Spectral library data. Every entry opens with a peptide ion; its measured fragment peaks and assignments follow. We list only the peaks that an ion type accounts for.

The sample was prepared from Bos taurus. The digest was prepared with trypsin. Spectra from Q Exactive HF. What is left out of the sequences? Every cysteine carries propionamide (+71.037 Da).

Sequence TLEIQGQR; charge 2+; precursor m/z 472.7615
74.060 7 a1
84.045 6 immonium E-H2O
86.097 32 immonium L/I
101.072 11 immonium Q
158.092 5 y1-NH3
175.118 31 y1
187.144 100 a2
215.139 32 b2
286.151 11 y2-NH3
344.180 11 b3
360.200 15 y3
488.259 18 y4
601.342 30 y5
730.380 44 y6
Certainty: secure

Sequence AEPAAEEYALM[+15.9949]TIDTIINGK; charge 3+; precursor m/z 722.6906
173.092 45 a2
201.087 35 b2
204.134 20 y2
240.133 20 int(PAA)
301.152 10 y3-NH3
312.155 12 int(TID-H2O)
318.178 47 y3
330.166 11 int(TID)
332.164 8 int(ALM[+15.9949])
369.176 23 b4
431.264 34 y4
498.219 26 int(PAAEE)
544.343 13 y5
552.298 10 y10-H2O++
569.256 9 b6
645.393 29 y6
661.278 24 int(PAAEEY)
760.419 100 y7
873.501 19 y8
957.519 8 y9-NH3
974.550 47 y9
1103.584 8 y10-H2O
1121.579 15 y10
Certainty: secure

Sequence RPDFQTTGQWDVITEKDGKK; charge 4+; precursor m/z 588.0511
186.086 38 int(GQ)
254.161 34 b2
332.228 39 y3
364.180 60 b6-H2O++
369.185 82 b3
401.184 38 int(WDV)
414.703 45 b7-H2O++
447.252 61 y4
514.263 51 int(WDVI)
516.257 63 b4
566.813 33 y10++
644.311 100 b5
659.855 57 y11++
660.354 60 y11++ isotope
715.371 46 y12-NH3++
743.384 49 y13-H2O++
743.875 66 y13-NH3++
752.390 92 y13++
805.439 72 y7
853.435 43 y15++
Certainty: secure